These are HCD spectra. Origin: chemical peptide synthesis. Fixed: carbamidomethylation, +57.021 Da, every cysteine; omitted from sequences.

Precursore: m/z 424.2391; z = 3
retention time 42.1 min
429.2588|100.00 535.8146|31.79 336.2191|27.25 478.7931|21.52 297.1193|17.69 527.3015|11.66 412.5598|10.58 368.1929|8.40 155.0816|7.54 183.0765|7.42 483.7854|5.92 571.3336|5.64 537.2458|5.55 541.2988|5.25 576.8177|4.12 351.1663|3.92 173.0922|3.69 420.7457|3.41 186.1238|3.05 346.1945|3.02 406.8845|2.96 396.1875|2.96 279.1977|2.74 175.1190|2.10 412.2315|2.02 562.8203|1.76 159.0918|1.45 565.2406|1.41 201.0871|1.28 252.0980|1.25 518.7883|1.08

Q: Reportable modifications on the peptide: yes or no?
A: No, there is none to report.

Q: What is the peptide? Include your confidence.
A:
1) EANVWNLLRR - 0.99

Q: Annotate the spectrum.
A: 175.12 is y1, 279.20 is y4 2+, 336.22 is y5 2+, 429.26 is y6 2+, 478.79 is y7 2+, 535.81 is y8 2+, 571.33 is y9 2+, 201.09 is b2, 420.75 is y6-NH3 2+, 527.30 is y8-NH3 2+, 562.82 is y9-NH3 2+, 183.08 is b2-H2O, 297.12 is b3-H2O, 396.19 is b4-H2O, 173.09 is a2, 159.09 is immonium W

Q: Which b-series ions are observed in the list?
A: b2.